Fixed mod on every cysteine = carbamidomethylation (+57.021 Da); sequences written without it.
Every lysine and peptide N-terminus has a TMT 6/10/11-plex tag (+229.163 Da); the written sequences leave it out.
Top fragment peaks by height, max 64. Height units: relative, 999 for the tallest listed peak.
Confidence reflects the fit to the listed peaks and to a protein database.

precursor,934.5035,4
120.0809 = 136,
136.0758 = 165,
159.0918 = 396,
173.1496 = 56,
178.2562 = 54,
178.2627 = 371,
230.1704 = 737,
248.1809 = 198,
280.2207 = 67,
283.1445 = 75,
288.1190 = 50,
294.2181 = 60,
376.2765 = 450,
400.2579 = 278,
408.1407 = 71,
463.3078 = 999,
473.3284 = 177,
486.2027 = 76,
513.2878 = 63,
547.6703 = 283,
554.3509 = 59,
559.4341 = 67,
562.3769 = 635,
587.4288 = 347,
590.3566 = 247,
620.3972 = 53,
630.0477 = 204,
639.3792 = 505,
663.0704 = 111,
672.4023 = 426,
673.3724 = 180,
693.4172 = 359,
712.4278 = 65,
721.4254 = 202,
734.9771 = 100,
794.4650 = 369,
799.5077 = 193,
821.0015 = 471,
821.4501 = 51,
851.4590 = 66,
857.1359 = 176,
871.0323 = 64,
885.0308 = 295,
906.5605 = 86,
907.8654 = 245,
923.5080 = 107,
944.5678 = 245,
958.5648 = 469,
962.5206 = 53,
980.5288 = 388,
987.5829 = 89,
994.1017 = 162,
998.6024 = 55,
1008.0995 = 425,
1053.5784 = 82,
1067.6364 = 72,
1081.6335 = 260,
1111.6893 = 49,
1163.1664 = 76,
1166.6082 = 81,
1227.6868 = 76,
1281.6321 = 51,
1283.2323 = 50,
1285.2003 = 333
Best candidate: KPDQAIKGDQFVFYEDWGETMVSK
Match confidence: 99%
Mods: only the fixed ones
Calculated monoisotopic mass: 3733.9837 Da
Mass error: +0.3 ppm
Share of listed intensity explained: 78%
Bond coverage: 20 of 23
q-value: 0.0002
Labelled peaks:
120.0809  imm. F
136.0758  imm. Y
159.0918  imm. W
230.1704  tag ion
288.1190  internal-GET
294.2181  b1++
376.2765  y1+
400.2579  b3++
408.1407  internal-YED
463.3078  y2+
547.6703  b9+++
559.4341  a1+
562.3769  y3+
587.4288  b1+
590.3566  b10+++
639.3792  b11+++
672.4023  b12+++
693.4172  y4+
721.4254  b13+++
734.9771  b7++
794.4650  y5+
799.5077  b3+
821.0015  b9++
857.1359  b16+++
885.0308  b10++
923.5080  y6+
958.5648  b11++
962.5206  y7-H2O+
980.5288  y7+
998.6024  b5+
1008.0995  b12++
1081.6335  b13++
1111.6893  b6+
1163.1664  b14++
1166.6082  y8+
1227.6868  b15++
1281.6321  y9+
1285.2003  b16++

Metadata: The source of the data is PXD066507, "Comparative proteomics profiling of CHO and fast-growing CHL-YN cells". Taxonomy: Cricetulus griseus. Recorded for this sample: tmt channels: CHO-K1-IgG cells, CHL-YN-IgG cells, lung tissue (triplicates); fraction: 12. Digestion protease: trypsin. The peptide ions were fragmented by HCD; the mass spectrometer was Orbitrap Fusion Lumos.